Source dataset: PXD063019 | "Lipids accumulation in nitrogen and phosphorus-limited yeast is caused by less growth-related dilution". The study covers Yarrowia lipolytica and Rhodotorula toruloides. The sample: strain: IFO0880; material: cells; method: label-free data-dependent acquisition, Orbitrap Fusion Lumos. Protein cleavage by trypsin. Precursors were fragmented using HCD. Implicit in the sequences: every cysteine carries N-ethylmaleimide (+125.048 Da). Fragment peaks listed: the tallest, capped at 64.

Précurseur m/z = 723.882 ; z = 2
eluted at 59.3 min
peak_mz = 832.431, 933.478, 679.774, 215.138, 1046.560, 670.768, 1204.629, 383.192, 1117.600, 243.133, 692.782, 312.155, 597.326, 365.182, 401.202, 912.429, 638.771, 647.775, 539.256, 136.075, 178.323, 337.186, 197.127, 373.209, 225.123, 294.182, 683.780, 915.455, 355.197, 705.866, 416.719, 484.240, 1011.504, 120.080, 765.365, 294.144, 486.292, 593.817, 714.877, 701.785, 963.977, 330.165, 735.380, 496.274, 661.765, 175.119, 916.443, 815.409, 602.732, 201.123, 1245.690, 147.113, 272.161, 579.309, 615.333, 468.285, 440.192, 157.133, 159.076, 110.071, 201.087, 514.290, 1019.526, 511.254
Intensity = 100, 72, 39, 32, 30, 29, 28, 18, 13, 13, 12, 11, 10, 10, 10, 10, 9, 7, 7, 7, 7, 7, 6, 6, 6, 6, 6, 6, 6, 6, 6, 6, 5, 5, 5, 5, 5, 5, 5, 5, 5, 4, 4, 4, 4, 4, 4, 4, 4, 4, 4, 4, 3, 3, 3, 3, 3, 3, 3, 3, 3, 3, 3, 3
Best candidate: ELSALTPNNNVFK - secure, 99%
PTMs: none; Formula: C64H103N17O21; Theoretical neutral mass: 1445.7514 Da; Matched intensity: 64%; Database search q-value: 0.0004; Measured neutral mass: 1445.749 Da
Assigned peaks:
120.080: imm F
147.113: y1+
159.076: internal SA
201.123: internal LS
215.138: a2+
225.123: b2-H2O+
243.133: b2+
272.161: internal LSA
294.182: y2+
312.155: b3-H2O+
330.165: b3+
373.209: a4+
383.192: b4-H2O+
401.202: b4+
416.719: y7++
486.292: a5+
496.274: b5-H2O+
514.290: b5+
539.256: internal PNNNV
593.817: y11-H2O++
597.326: b6-H2O+
615.333: b6+
714.877: prec-H2O++
735.380: y6+
815.409: y7-NH3+
832.431: y7+
916.443: y8-NH3+
933.478: y8+
1046.560: y9+
1117.600: y10+
1204.629: y11+